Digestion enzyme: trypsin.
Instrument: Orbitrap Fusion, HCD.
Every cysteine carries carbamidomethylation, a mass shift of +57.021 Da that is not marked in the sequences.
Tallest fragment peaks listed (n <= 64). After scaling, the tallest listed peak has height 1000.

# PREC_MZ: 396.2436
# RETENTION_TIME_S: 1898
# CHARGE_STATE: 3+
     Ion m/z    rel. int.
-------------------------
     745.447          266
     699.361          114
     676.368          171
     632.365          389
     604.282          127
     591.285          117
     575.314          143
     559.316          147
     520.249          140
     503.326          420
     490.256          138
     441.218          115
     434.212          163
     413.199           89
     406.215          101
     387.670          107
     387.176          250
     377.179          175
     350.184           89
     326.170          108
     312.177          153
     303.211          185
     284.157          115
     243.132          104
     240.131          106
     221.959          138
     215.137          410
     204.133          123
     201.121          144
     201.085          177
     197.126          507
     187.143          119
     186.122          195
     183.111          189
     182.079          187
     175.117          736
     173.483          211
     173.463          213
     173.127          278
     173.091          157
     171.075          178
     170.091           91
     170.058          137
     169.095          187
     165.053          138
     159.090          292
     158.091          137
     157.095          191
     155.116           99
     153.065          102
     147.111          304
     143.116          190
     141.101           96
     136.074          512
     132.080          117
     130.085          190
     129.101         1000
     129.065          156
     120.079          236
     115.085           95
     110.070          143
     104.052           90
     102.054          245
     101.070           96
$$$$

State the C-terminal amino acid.
Arginine, symbol R.

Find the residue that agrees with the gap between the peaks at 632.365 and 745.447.
The gap is 113.082, which matches leucine or isoleucine (L/I), residue mass 113.084.

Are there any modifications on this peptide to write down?
None.

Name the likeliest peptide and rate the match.
KAEILESIKR, 99%

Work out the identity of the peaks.
102.054 (Imm-E) | 158.091 (y1-NH3) | 175.117 (y1) | 183.111 (b2-NH3) | 303.211 (y2) | 503.326 (y4) | 632.365 (y5) | 745.447 (y6)

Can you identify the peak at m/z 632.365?
m/z 632.365 is y5: the last 5 residues (ESIKR), charge 1+.